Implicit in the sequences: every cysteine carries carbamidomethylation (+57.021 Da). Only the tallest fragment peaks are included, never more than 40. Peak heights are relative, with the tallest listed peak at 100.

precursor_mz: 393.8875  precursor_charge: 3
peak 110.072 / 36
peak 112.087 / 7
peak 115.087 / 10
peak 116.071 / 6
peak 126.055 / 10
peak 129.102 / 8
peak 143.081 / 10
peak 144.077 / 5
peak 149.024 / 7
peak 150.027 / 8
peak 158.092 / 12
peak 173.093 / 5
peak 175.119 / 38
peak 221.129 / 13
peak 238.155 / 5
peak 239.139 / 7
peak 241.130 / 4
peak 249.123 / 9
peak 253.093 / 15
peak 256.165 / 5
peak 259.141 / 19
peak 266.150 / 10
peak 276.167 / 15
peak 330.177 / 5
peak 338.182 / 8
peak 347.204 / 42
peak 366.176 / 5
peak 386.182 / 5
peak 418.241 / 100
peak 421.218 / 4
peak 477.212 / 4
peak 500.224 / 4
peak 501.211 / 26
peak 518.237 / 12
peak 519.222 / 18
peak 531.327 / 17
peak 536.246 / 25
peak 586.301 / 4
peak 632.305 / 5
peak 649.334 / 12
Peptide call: [+42.0106]-QLHDILAATR (85%)
Modified residues: acetylation on the N-terminus | Calculated mass: 1178.6408 Da | Matched intensity: 75% | Bond coverage: 7 of 9 | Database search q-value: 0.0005 | Neutral mass: 1178.641 Da | Residues whose order the peaks leave open: Q1-H3
Fragment ions: 175.119 y1, 276.167 y2, 347.204 y3, 418.241 y4, 531.327 y5, 421.218 b3, 536.246 b4, 649.334 b5, 158.092 y1-17, 259.141 y2-17, 330.177 y3-17, 266.150 b2-18, 518.237 b4-18, 519.222 b4-17, 632.305 b5-17, 143.081 a1, 256.165 a2, 173.093 internal-AT, 253.093 internal-HD, 366.176 internal-LHD, 110.072 imm(H), 112.087 imm(R-17)

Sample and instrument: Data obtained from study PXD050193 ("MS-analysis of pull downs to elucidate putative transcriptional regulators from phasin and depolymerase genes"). Sampled organism(s): Cupriavidus necator H16. Experimental condition: strain: Re2058/pCB113 (derived from H16); material: promoter pull-down eluate from crude protein extract; medium: mineral salts medium with canola oil and urea; treatment: promoter DNA pull-down. Cleaved with trypsin. Source instrument: Q Exactive HF. Peaks come from MaxQuant's processed lists, in which most multiply charged fragments are given as 1+.